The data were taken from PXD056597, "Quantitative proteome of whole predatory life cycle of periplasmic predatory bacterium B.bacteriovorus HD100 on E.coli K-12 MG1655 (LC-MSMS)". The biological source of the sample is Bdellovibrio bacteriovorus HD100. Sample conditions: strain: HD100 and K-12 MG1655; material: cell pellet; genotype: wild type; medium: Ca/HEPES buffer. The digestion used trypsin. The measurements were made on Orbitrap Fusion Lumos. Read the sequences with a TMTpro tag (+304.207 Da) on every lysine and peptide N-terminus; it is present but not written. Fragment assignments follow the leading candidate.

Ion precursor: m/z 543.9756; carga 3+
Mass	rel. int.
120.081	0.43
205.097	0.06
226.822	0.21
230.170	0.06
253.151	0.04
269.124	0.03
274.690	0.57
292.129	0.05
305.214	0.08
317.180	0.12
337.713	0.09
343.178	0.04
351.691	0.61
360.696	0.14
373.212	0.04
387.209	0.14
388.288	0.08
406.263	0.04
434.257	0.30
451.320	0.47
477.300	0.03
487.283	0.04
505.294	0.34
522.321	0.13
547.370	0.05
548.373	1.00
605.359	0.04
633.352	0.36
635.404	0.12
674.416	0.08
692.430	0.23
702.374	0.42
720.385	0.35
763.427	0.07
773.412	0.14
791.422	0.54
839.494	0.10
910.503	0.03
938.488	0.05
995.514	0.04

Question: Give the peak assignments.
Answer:
451.320,y1 +K
548.373,y2 +P
274.690,y2^2+
635.404,y3 +S
692.430,y4 +G
839.494,y5 +F
434.257,b1 +E
505.294,b2 +A
633.352,b3 +Q
720.385,b4 +S
791.422,b5 +A
938.488,b6 +F
995.514,b7 +G
674.416,y4-H2O
337.713,y4-H2O^2+
487.283,b2-H2O
702.374,b4-H2O
773.412,b5-H2O
406.263,a1
477.300,a2
605.359,a3
763.427,a5
205.097,int(FG)
292.129,int(FGS)
120.081,Imm-F
305.214,tag ion

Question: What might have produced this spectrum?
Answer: EAQSAFGSPK
Certainty: 0.99

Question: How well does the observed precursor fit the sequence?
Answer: The mass error is +1.9 ppm, as the calculated m/z is 543.9746.